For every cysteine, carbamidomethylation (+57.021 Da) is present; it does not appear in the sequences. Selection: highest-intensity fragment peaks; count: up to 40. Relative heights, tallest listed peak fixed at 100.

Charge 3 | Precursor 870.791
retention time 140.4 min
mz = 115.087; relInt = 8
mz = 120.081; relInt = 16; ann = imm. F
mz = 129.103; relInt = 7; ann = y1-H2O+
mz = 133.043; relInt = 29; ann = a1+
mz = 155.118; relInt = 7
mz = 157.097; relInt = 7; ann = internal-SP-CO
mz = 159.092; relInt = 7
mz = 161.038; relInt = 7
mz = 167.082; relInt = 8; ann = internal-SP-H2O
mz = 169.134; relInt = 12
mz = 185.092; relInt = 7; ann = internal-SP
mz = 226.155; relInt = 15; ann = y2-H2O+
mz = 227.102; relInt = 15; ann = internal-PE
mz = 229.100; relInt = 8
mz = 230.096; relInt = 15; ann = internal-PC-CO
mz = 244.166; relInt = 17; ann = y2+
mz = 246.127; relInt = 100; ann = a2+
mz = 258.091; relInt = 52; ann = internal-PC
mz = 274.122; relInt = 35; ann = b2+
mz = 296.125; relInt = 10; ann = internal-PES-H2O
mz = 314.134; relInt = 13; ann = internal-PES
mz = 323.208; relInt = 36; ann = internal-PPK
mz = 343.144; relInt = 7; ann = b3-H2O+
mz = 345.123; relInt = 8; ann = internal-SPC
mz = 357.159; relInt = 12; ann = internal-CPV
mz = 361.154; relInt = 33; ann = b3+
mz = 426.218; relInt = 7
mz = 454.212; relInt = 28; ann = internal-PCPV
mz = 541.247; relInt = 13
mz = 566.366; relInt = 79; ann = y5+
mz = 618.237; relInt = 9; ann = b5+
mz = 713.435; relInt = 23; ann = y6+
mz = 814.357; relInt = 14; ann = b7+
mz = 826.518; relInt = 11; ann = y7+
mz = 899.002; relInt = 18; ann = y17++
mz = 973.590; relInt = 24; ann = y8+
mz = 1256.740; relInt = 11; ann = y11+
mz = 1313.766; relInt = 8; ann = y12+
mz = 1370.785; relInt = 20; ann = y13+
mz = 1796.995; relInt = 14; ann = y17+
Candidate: CISPCPVPESLGGPSVFIFPPKPK
Confidence: firm, 99%
Elemental formula: C121H188N28O32S2
Matched intensity: 91%
Bonds covered: 12 of 23
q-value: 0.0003

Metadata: The biological source of the sample is Canis lupus familiaris. Experimental condition: material: serum; extract: SCX elution 100 mM NH4HCO3. Digest: trypsin. The measurements were made on Q Exactive.